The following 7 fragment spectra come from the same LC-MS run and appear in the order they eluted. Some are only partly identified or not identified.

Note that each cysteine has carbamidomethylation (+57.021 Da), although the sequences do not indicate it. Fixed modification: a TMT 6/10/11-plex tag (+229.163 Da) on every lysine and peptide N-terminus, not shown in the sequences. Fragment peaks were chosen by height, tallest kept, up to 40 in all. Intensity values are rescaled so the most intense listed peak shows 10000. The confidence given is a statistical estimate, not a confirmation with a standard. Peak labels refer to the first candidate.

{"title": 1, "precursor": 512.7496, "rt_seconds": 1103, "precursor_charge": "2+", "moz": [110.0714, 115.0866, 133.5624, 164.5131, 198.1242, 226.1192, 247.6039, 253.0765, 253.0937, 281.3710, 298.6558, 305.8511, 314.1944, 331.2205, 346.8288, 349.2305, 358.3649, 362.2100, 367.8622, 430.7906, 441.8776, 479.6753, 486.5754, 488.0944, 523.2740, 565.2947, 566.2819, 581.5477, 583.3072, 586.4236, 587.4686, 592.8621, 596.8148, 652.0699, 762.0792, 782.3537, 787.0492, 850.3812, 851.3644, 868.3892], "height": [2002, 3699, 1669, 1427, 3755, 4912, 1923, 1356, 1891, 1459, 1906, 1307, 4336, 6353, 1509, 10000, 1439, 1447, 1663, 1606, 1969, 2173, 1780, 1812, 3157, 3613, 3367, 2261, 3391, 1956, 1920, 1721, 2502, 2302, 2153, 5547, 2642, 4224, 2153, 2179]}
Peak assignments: no assignments
Candidate: none found

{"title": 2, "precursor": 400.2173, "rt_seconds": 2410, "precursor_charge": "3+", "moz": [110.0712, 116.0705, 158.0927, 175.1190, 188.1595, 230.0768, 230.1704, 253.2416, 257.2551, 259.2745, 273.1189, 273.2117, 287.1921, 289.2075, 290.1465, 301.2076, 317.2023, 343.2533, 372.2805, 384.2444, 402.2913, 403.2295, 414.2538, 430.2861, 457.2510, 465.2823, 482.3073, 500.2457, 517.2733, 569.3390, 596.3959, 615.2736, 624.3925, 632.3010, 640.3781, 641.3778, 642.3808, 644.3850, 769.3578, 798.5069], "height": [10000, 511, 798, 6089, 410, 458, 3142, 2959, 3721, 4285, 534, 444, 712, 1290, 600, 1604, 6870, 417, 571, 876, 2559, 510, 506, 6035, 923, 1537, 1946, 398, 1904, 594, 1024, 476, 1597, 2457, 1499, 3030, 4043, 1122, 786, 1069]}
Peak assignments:
175.1190  y1
290.1465  y2
403.2295  y3
517.2733  y4
632.3010  y5
769.3578  y6
317.2023  b1
430.2861  b2
158.0927  y1-NH3
273.1189  y2-NH3
500.2457  y4-NH3
615.2736  y5-NH3
289.2075  a1
402.2913  a2
230.0768  internal-DN
110.0712  immonium H
230.1704  cleaved tag
Candidate: SLHDNLDR
Reliability: 99%

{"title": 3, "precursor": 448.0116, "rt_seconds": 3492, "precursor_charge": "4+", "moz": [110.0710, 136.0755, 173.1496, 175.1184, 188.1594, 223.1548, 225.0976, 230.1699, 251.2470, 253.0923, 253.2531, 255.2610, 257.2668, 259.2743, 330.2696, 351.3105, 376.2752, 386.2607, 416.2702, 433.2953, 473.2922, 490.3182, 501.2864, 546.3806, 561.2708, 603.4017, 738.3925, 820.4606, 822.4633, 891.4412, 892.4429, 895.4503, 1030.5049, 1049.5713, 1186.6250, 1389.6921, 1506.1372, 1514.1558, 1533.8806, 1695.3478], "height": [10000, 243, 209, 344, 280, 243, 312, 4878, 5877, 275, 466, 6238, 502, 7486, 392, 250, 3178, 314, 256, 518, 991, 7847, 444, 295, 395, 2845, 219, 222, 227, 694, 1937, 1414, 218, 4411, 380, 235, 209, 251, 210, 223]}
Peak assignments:
376.2752  y1
490.3182  y2
603.4017  y3
1049.5713  b5
1186.6250  b6
473.2922  y2-NH3
225.0976  internal-DH-CO
253.0923  internal-DH
110.0710  immonium H
230.1699  cleaved tag
Candidate: SKMEDHLNK
Reliability: 85%

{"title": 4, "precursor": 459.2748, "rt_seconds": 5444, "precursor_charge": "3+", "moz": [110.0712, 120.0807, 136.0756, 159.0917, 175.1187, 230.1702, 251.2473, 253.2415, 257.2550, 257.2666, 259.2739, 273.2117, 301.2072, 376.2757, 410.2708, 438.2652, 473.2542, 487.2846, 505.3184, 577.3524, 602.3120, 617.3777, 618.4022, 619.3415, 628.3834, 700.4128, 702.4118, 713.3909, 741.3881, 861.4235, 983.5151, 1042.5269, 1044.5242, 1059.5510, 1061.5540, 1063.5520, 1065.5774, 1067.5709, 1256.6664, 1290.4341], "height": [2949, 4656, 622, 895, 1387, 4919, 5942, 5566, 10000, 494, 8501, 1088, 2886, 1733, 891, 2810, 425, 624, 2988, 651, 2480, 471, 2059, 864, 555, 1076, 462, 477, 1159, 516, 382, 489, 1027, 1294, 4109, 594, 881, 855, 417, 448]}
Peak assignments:
376.2757  y1
505.3184  y2
618.4022  y3
301.2072  b1
487.2846  b2
602.3120  b3
741.3881  b4-NH3
983.5151  b6-NH3
273.2117  a1
159.0917  immonium W
230.1702  cleaved tag
Candidate: AWDRLEK
Reliability: 90%

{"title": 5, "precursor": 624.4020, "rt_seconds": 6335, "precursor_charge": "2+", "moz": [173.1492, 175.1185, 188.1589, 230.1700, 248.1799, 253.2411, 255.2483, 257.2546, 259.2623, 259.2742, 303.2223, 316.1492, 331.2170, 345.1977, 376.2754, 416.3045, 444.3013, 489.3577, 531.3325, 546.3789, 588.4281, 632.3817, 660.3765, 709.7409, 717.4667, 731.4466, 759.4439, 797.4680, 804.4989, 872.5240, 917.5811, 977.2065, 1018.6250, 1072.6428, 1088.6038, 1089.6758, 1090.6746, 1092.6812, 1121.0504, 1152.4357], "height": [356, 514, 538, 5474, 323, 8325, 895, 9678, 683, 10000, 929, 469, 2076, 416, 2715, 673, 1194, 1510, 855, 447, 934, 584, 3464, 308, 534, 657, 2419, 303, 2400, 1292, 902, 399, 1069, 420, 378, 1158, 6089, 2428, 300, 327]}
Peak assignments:
376.2754  y1
489.3577  y2
588.4281  y3
717.4667  y4
804.4989  y5
917.5811  y6
331.2170  b1
444.3013  b2
531.3325  b3
660.3765  b4
759.4439  b5
872.5240  b6
303.2223  a1
416.3045  a2
632.3817  a4
731.4466  a5
316.1492  internal-SEV
230.1700  cleaved tag
Candidate: TISEVIK
Reliability: 90%

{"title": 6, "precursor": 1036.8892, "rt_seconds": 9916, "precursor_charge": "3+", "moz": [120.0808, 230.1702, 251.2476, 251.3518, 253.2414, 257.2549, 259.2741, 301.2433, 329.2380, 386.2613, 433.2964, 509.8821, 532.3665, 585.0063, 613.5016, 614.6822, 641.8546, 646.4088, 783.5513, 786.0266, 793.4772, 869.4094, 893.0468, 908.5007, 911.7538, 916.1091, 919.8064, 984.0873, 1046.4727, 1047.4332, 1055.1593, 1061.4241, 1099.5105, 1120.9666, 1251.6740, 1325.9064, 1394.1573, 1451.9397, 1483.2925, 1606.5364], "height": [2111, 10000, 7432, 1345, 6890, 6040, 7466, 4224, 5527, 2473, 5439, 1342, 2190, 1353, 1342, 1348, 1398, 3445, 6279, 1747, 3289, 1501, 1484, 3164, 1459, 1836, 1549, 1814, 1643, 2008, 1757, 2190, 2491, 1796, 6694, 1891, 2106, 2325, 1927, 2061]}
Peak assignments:
433.2964  y2
532.3665  y3
646.4088  y4
793.4772  y5
908.5007  y6
1251.6740  y9
329.2380  b1
783.5513  b3
301.2433  a1
120.0808  immonium F
230.1702  cleaved tag
Candidate: VPKPPPNDDEFYTIEDFNVGK
Reliability: 90%

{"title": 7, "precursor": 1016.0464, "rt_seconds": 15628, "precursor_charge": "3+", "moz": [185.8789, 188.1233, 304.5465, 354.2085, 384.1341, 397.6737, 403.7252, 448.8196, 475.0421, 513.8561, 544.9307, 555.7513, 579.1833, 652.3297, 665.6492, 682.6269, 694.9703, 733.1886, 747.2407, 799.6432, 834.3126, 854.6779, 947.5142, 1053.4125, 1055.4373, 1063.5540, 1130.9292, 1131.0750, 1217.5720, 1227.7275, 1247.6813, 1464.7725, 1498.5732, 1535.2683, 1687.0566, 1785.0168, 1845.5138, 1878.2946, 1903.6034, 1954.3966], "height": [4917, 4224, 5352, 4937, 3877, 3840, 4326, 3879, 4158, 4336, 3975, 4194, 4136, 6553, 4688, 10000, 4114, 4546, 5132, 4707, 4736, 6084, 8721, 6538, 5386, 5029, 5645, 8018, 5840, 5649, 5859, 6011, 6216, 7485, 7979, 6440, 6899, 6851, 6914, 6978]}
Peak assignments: no assignments
Candidate: none found

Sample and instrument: Source organism: Mytilus galloprovincialis. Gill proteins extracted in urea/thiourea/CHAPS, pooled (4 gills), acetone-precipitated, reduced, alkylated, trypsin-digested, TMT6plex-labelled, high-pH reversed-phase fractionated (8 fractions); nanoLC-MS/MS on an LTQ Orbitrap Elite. Sample details: run type: fraction series; material: gills; mixed conditions: control, solvent control (acetone) and TDCPP 10 µg/L at 7 and 28 days; extract: high pH reversed-phase peptide fraction; fraction: fraction 5. Digestion was done with trypsin. The instrument was LTQ Orbitrap Elite.